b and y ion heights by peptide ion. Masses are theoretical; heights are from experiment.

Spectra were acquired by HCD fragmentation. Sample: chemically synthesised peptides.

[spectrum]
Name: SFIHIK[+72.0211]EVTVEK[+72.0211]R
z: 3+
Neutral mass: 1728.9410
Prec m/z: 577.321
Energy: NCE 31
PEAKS
<p m="175.119" h="35"/> y1
<p m="235.108" h="20"/> b2
<p m="302.177" h="10"/> y4++
<p m="348.192" h="6"/> b3
<p m="375.235" h="39"/> y2
<p m="399.729" h="6"/> b6++
<p m="464.250" h="4"/> b7++
<p m="485.251" h="34"/> b4
<p m="504.278" h="79"/> y3
<p m="513.785" h="2"/> b8++
<p m="564.308" h="15"/> b9++
<p m="598.335" h="26"/> b5
<p m="603.346" h="54"/> y4
<p m="691.886" h="3"/> y10++
<p m="704.394" h="100"/> y5
<p m="748.428" h="17"/> y11++
<p m="798.451" h="6"/> b6
<p m="803.462" h="25"/> y6
<p m="927.493" h="51"/> b7
<p m="932.505" h="7"/> y7
<p m="1026.562" h="11"/> b8
<p m="1127.609" h="2"/> b9

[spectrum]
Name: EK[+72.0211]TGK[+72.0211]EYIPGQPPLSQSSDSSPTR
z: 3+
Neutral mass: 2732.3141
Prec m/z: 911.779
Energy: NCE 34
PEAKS
<p m="175.119" h="55"/> y1
<p m="330.166" h="7"/> b2
<p m="488.235" h="10"/> b4
<p m="547.274" h="25"/> b8++
<p m="547.283" h="25"/> y5
<p m="631.305" h="8"/> y12++
<p m="679.831" h="100"/> y13++
<p m="820.897" h="12"/> y16++
<p m="836.374" h="11"/> y8
<p m="964.433" h="34"/> y9
<p m="980.457" h="11"/> b7
<p m="1051.465" h="33"/> y10
<p m="1164.549" h="14"/> y11
<p m="1181.058" h="47"/> b21++
<p m="1261.602" h="28"/> y12
<p m="1358.655" h="67"/> y13
<p m="1640.787" h="13"/> y16

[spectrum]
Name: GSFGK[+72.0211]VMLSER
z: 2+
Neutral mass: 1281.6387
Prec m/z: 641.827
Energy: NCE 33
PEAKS
<p m="145.061" h="6"/> b2
<p m="175.119" h="20"/> y1
<p m="292.129" h="3"/> b3
<p m="304.162" h="5"/> y2
<p m="349.151" h="5"/> b4
<p m="391.194" h="27"/> y3
<p m="467.755" h="2"/> y7++
<p m="504.278" h="26"/> y4
<p m="549.267" h="5"/> b5
<p m="554.771" h="4"/> b10++
<p m="635.318" h="84"/> y5
<p m="648.335" h="3"/> b6
<p m="734.387" h="100"/> y6
<p m="934.503" h="24"/> y7
<p m="979.492" h="1"/> b9
<p m="991.524" h="71"/> y8
<p m="1108.534" h="2"/> b10
<p m="1138.593" h="9"/> y9

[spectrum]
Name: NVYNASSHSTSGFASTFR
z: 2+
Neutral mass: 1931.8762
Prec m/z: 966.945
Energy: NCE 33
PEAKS
<p m="175.119" h="30"/> y1
<p m="214.119" h="85"/> b2
<p m="377.182" h="25"/> b3
<p m="423.235" h="14"/> y3
<p m="491.225" h="14"/> b4
<p m="510.267" h="19"/> y4
<p m="562.262" h="21"/> b5
<p m="581.304" h="15"/> y5
<p m="599.286" h="18"/> y11++
<p m="642.802" h="18"/> y12++
<p m="721.837" h="17"/> y14++
<p m="736.326" h="9"/> b7
<p m="778.858" h="14"/> y15++
<p m="785.394" h="17"/> y7
<p m="860.390" h="19"/> y16++
<p m="872.426" h="42"/> y8
<p m="973.474" h="46"/> y9
<p m="1060.506" h="100"/> y10
<p m="1197.565" h="61"/> y11
<p m="1284.597" h="59"/> y12
<p m="1371.629" h="81"/> y13
<p m="1442.666" h="33"/> y14
<p m="1556.709" h="31"/> y15
<p m="1719.772" h="13"/> y16

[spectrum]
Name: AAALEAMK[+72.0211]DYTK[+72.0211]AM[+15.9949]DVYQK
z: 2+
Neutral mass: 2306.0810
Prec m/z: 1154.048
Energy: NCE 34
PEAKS
<p m="143.081" h="29"/> b2
<p m="147.113" h="38"/> y1
<p m="214.119" h="100"/> b3
<p m="327.203" h="41"/> b4
<p m="438.235" h="56"/> y3
<p m="456.245" h="42"/> b5
<p m="527.282" h="44"/> b6
<p m="652.330" h="37"/> y5
<p m="799.365" h="38"/> y6

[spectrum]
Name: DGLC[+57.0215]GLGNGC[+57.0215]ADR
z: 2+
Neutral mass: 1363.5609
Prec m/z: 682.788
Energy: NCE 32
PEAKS
<p m="173.056" h="6"/> b2
<p m="175.119" h="63"/> y1
<p m="286.140" h="41"/> b3
<p m="290.146" h="3"/> y2
<p m="361.183" h="8"/> y3
<p m="446.170" h="2"/> b4
<p m="503.192" h="10"/> b5
<p m="521.214" h="2"/> y4
<p m="540.221" h="16"/> y10++
<p m="578.235" h="21"/> y5
<p m="616.276" h="5"/> b6
<p m="625.274" h="6"/> y12++
<p m="692.278" h="12"/> y6
<p m="749.299" h="100"/> y7
<p m="787.340" h="2"/> b8
<p m="844.362" h="10"/> b9
<p m="862.384" h="14"/> y8
<p m="919.405" h="83"/> y9
<p m="1079.436" h="42"/> y10
<p m="1190.457" h="1"/> b12

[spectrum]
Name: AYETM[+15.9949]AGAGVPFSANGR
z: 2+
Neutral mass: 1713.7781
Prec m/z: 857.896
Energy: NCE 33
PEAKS
<p m="175.119" h="13"/> y1
<p m="232.140" h="7"/> y2
<p m="235.108" h="16"/> b2
<p m="346.183" h="5"/> y3
<p m="417.220" h="5"/> y4
<p m="465.198" h="4"/> b4
<p m="504.252" h="7"/> y5
<p m="748.374" h="100"/> y7
<p m="822.378" h="10"/> y16++
<p m="847.442" h="5"/> y8
<p m="904.464" h="33"/> y9
<p m="975.501" h="11"/> y10
<p m="1032.522" h="47"/> y11
<p m="1103.559" h="34"/> y12
<p m="1250.595" h="5"/> y13

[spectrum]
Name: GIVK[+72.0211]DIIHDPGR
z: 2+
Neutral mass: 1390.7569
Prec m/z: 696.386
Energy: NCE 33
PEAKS
<p m="171.113" h="11"/> b2
<p m="175.119" h="8"/> y1
<p m="232.140" h="1"/> y2
<p m="270.181" h="4"/> b3
<p m="329.193" h="100"/> y3
<p m="347.685" h="1"/> y6++
<p m="404.227" h="1"/> y7++
<p m="444.220" h="8"/> y4
<p m="461.741" h="2"/> y8++
<p m="470.297" h="3"/> b4
<p m="561.799" h="9"/> y9++
<p m="581.279" h="16"/> y5
<p m="585.324" h="7"/> b5
<p m="611.333" h="11"/> y10++
<p m="694.363" h="16"/> y6
<p m="698.408" h="6"/> b6
<p m="807.447" h="11"/> y7
<p m="811.492" h="2"/> b7
<p m="922.474" h="26"/> y8
<p m="948.551" h="3"/> b8
<p m="1063.578" h="16"/> b9
<p m="1122.590" h="19"/> y9
<p m="1221.659" h="8"/> y10

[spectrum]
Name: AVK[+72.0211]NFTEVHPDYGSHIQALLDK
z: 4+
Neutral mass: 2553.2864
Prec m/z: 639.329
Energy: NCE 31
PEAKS
<p m="147.113" h="79"/> y1
<p m="171.113" h="99"/> b2
<p m="262.140" h="50"/> y2
<p m="313.187" h="8"/> y8+++
<p m="342.198" h="1"/> y9+++
<p m="344.205" h="3"/> y6++
<p m="371.229" h="42"/> b3
<p m="375.224" h="30"/> y3
<p m="399.208" h="3"/> b10+++
<p m="400.747" h="3"/> y7++
<p m="469.277" h="18"/> y8++
<p m="485.272" h="7"/> b4
<p m="486.253" h="7"/> y13+++
<p m="488.308" h="12"/> y4
<p m="512.793" h="2"/> y9++
<p m="531.939" h="8"/> y14+++
<p m="541.304" h="11"/> y10++
<p m="559.345" h="19"/> y5
<p m="564.962" h="9"/> y15+++
<p m="598.309" h="1"/> b10++
<p m="607.976" h="3"/> y16+++
<p m="622.835" h="34"/> y11++
<p m="632.340" h="5"/> b5
<p m="641.658" h="16"/> y17+++
<p m="680.349" h="11"/> y12++
<p m="687.404" h="24"/> y6
<p m="690.681" h="17"/> y18+++
<p m="728.695" h="28"/> y19+++
<p m="728.875" h="100"/> y13++
<p m="795.401" h="43"/> y20+++
<p m="797.405" h="40"/> y14++
<p m="800.488" h="23"/> y7
<p m="828.424" h="7"/> y21+++
<p m="846.939" h="11"/> y15++
<p m="862.430" h="7"/> b7
<p m="877.910" h="3"/> b15++
<p m="911.460" h="29"/> y16++
<p m="937.547" h="13"/> y8
<p m="961.984" h="44"/> y17++
<p m="1024.579" h="1"/> y9
<p m="1035.518" h="43"/> y18++
<p m="1081.600" h="7"/> y10
<p m="1092.540" h="20"/> y19++
<p m="1195.611" h="5"/> b10
<p m="1244.663" h="10"/> y11
<p m="1310.638" h="8"/> b11
<p m="1359.690" h="7"/> y12
<p m="1456.743" h="31"/> y13
<p m="1593.802" h="5"/> y14
<p m="1692.870" h="4"/> y15

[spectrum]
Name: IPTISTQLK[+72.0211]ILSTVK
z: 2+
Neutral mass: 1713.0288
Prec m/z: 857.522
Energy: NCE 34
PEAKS
<p m="147.113" h="34"/> y1
<p m="211.144" h="40"/> b2
<p m="246.181" h="14"/> y2
<p m="312.192" h="69"/> b3
<p m="347.229" h="23"/> y3
<p m="425.276" h="10"/> b4
<p m="434.261" h="51"/> y4
<p m="512.308" h="5"/> b5
<p m="527.811" h="11"/> b9++
<p m="547.345" h="45"/> y5
<p m="584.353" h="4"/> b10++
<p m="660.429" h="36"/> y6
<p m="741.414" h="12"/> b7
<p m="800.980" h="17"/> y14++
<p m="854.498" h="5"/> b8
<p m="860.545" h="42"/> y7
<p m="973.629" h="44"/> y8
<p m="1054.614" h="18"/> b9
<p m="1101.688" h="33"/> y9
<p m="1167.698" h="14"/> b10
<p m="1202.735" h="53"/> y10
<p m="1289.767" h="100"/> y11
<p m="1402.852" h="42"/> y12
<p m="1503.899" h="36"/> y13
<p m="1600.952" h="12"/> y14

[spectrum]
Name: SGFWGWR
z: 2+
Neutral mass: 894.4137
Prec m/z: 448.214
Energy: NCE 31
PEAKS
<p m="145.061" h="11"/> b2
<p m="175.119" h="19"/> y1
<p m="292.129" h="5"/> b3
<p m="302.653" h="2"/> y4++
<p m="361.198" h="6"/> y2
<p m="376.187" h="5"/> y5++
<p m="418.220" h="71"/> y3
<p m="478.208" h="2"/> b4
<p m="535.230" h="2"/> b5
<p m="604.299" h="100"/> y4
<p m="721.309" h="1"/> b6
<p m="751.367" h="19"/> y5
<p m="808.389" h="11"/> y6